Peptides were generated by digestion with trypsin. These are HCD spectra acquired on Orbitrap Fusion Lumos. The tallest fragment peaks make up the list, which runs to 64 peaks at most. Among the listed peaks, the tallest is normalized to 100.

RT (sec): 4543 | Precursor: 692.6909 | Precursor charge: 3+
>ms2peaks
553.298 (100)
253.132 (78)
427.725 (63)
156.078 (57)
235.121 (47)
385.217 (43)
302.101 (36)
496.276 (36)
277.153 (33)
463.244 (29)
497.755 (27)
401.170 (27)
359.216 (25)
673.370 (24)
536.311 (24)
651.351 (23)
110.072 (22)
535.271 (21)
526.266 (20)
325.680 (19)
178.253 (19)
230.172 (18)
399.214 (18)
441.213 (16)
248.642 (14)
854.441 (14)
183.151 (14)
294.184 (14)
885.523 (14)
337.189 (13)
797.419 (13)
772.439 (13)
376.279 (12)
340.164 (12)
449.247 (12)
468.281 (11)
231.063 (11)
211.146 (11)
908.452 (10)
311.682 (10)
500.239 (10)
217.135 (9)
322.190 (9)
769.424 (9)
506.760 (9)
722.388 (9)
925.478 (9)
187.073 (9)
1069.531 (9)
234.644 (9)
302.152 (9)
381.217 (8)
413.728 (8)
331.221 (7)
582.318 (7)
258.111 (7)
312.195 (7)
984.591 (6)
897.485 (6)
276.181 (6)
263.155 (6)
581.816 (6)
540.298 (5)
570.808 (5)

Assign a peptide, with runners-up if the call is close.
[TMT6plex]-EHGPFGASGVGEAPLTSPH
Confidence: almost certain

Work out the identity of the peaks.
553.298 is b3, 253.132 is y2, 427.725 is b6^2, 156.078 is y1, 235.121 is y2-18, 496.276 is b2, 277.153 is b3^2, 463.244 is b7^2, 497.755 is b8-18^2, 359.216 is b1, 651.351 is y6, 110.072 is immonium H, 535.271 is b9^2, 526.266 is b9-18^2, 325.680 is b4^2, 230.172 is tag ion, 399.214 is b5^2, 441.213 is y4, 248.642 is b2^2, 854.441 is b6, 183.151 is int(PL-28), 294.184 is int(PLT-18), 797.419 is b5, 340.164 is y3, 468.281 is a2, 211.146 is int(PL), 908.452 is y9, 769.424 is a5, 506.760 is b8^2, 722.388 is y7, 925.478 is b7, 187.073 is int(GE), 1069.531 is b9, 302.152 is int(GPF), 331.221 is a1, 258.111 is int(GEA), 312.195 is int(PLT), 897.485 is a7

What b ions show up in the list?
b1, b2, b3, b4, b5, b6, b7, b8 and b9.

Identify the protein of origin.
Aldehyde oxidase and xanthine dehydrogenase molybdopterin binding (Dhaf_3146, B8G1B6), residues 859 to 877.

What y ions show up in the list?
y1, y2, y3, y4, y6, y7 and y9.